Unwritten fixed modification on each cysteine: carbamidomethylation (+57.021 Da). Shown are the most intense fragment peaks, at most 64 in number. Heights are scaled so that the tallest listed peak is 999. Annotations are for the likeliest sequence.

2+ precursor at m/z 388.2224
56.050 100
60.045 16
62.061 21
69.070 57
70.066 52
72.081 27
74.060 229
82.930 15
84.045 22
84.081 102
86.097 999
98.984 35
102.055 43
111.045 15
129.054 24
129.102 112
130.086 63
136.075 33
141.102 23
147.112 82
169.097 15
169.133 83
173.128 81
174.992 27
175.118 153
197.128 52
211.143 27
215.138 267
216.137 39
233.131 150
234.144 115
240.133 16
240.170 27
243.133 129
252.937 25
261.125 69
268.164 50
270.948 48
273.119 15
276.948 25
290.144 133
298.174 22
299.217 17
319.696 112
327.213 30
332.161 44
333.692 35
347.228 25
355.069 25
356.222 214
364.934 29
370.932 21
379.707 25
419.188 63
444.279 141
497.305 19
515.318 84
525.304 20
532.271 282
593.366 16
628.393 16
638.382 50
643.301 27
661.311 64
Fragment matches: Imm-S at 60.045; Imm-P at 70.066; Imm-K-NH3 at 84.081; Imm-L/I at 86.097; y1-H2O at 129.102; y1-NH3 at 130.086; y1 at 147.112; b2-CH4SO at 197.128; y2-H2O at 216.137; a2 at 233.131; y2 at 234.144; b2 at 261.125; b3-CH4SO at 268.164; internal PLS at 298.174; b3 at 332.161; y3 at 347.228; precursor-CH4SO++ at 356.222; precursor-NH3++ at 379.707; y4 at 444.279; y5-H2O at 497.305; y5 at 515.318; y6 at 628.393
Proposed peptide: M(ox)LAPLSK
ID confidence: 0.99
Calculated mass: 774.4310 Da; Intensity explained: 50%; Bonds covered: 6 of 6; Neutral mass: 774.430 Da

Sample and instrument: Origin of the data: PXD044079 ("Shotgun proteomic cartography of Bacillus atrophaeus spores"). Material from Bacillus atrophaeus ATCC 9372 was analysed. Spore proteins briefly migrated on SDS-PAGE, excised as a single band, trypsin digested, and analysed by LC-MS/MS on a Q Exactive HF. Proteolysis was carried out with trypsin. Instrument used: Q Exactive HF.